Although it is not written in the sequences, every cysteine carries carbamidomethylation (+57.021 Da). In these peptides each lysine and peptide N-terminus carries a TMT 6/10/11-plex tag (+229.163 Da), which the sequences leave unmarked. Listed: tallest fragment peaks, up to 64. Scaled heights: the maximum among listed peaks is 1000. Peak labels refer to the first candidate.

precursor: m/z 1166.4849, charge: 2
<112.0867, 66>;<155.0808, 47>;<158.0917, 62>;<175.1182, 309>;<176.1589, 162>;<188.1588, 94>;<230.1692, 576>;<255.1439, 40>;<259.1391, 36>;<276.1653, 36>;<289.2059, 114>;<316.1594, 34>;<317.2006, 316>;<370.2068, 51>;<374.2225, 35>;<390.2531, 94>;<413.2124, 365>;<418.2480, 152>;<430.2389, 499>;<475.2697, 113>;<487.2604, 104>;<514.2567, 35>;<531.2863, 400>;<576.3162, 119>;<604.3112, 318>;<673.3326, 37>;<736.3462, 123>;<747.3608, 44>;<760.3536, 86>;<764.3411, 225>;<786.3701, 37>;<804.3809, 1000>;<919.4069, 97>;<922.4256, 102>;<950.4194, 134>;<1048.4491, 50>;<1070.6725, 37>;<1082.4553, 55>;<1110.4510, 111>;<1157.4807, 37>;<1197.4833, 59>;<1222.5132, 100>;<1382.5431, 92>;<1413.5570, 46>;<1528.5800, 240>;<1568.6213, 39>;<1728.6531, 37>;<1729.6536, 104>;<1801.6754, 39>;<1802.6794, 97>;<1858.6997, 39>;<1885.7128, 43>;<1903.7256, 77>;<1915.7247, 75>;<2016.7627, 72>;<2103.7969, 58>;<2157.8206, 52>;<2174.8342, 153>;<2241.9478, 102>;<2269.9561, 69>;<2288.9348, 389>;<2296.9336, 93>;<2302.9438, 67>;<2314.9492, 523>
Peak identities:
y1: 175.12
y2: 276.17
y4: 430.24
y5: 531.29
y7: 747.36
y8: 804.38
y9: 919.41
y10: 1048.45
y12: 1222.51
y13: 1382.54
y14: 1568.62
y15: 1728.65
b1: 317.20
b2: 418.25
b3: 475.27
b4: 604.31
b5: 764.34
b6: 950.42
b7: 1110.45
b8: 1197.48
b10: 1413.56
b11: 1528.58
b14: 1801.68
y1-NH3: 158.09
y2-NH3: 259.14
y3-NH3: 316.16
y4-NH3: 413.21
y5-NH3: 514.26
y8-H2O: 786.37
a1: 289.21
a2: 390.25
a4: 576.32
a5: 736.35
a6: 922.43
a7: 1082.46
precursor-H2O++: 1157.48
internal PG: 155.08
imm(R-NH3): 112.09
intact tag: 230.17
Best candidate: STGECWCSSEDGSETPGTR (very high)
Mods: only the fixed ones; Precursor mass error: -1.3 ppm; Share of listed intensity explained: 70%; Bonds covered: 16 of 18; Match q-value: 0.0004; Species: Nematostella vectensis; Precursor neutral mass: 2330.955 Da; Order not fixed by the main ion series: S13-E14, P16-G17

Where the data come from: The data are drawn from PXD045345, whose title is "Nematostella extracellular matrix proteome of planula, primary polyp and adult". The sample was obtained from Nematostella vectensis. Sample conditions: material: decellularized mesoglea (extracellular matrix). enzyme=trypsin. The peptides were measured on Q Exactive.